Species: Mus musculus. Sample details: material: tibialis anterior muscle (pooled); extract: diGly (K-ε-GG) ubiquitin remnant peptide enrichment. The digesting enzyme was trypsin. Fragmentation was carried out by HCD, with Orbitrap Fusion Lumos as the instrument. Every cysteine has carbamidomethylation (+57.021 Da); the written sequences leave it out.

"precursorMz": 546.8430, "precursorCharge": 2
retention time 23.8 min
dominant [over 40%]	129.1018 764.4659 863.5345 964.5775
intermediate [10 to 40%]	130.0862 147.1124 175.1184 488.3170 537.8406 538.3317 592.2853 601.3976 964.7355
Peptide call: KTVYIK(+114.04)VK
Posterior probability: 98%
Modifications: a diglycine remnant of ubiquitin on K6
Formula: C51H89N13O13
Calculated mass: 1091.6703 Da
Mass error: +1.1 ppm
Bond coverage: 6 of 7
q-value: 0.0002
Protein's organism: Mus musculus
Neutral mass: 1091.671 Da
Stretches of unproven order: K6-V7
Fragment ions: 147.1124 is y(1); 488.3170 is y(3); 601.3976 is y(4); 764.4659 is y(5); 863.5345 is y(6); 964.5775 is y(7); 129.1018 is y(1)-H2O; 130.0862 is y(1)-NH3; 537.8406 is p-H2O++; 538.3317 is p-NH3++